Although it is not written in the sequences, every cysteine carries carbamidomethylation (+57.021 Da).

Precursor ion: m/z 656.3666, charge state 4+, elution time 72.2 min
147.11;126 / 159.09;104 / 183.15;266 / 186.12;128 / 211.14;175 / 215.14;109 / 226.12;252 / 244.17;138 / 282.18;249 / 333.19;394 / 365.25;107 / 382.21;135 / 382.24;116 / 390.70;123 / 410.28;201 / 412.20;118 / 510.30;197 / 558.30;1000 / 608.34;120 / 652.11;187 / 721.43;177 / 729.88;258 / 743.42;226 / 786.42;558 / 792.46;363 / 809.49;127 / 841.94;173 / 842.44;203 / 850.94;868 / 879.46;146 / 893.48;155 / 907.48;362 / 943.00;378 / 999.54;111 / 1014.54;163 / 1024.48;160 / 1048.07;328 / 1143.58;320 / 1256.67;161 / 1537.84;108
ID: QGTLKPLAIELTRPTMEGKPQWK 99%
PTMs: none; Chemical formula: C118H196N32O33S; Calculated mass: 2621.4363 Da; Explained intensity: 82%; Bonds covered: 11 of 22; Protein match: Lipoxygenase (KK1_043046, A0A151R074); Position in protein: 506-528; Taxon: Cajanus cajan; Observed mass: 2621.437 Da; Residues the ladder does not order: Q1-K5, T12-E17, G18-K19, P20-Q21
Assigned peaks:
147.11;126 [y1+] / 159.09;104 [Imm-W] / 183.15;266 [int(PL-CO)] / 186.12;128 [int(GK)] / 211.14;175 [int(PL)] / 215.14;109 [int(TL)] / 226.12;252 [int(PQ)] / 244.17;138 [unknown] / 282.18;249 [int(PLA)] / 333.19;394 [y2+] / 365.25;107 [unknown] / 382.21;135 [b4-H2O+] / 382.24;116 [unknown] / 390.70;123 [unknown] / 410.28;201 [int(KPLA)] / 412.20;118 [int(PQW)] / 510.30;197 [b5-H2O+] / 558.30;1000 [y4+] / 608.34;120 [b6-NH3+] / 652.11;187 [p-NH3++++] / 721.43;177 [b7-NH3+] / 729.88;258 [y12++] / 743.42;226 [y6+] / 786.42;558 [y13++] / 792.46;363 [b8-NH3+] / 809.49;127 [b8+] / 841.94;173 [y14-H2O++] / 842.44;203 [y14-NH3++] / 850.94;868 [y14++] / 879.46;146 [unknown] / 893.48;155 [unknown] / 907.48;362 [y15++] / 943.00;378 [y16++] / 999.54;111 [y17++] / 1014.54;163 [unknown] / 1024.48;160 [unknown] / 1048.07;328 [y18++] / 1143.58;320 [unknown] / 1256.67;161 [unknown] / 1537.84;108 [unknown]

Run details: Origin (species): Cajanus cajan. Conditions of this sample: material: leaf. Enzyme: trypsin. Spectrometer: Q Exactive HF.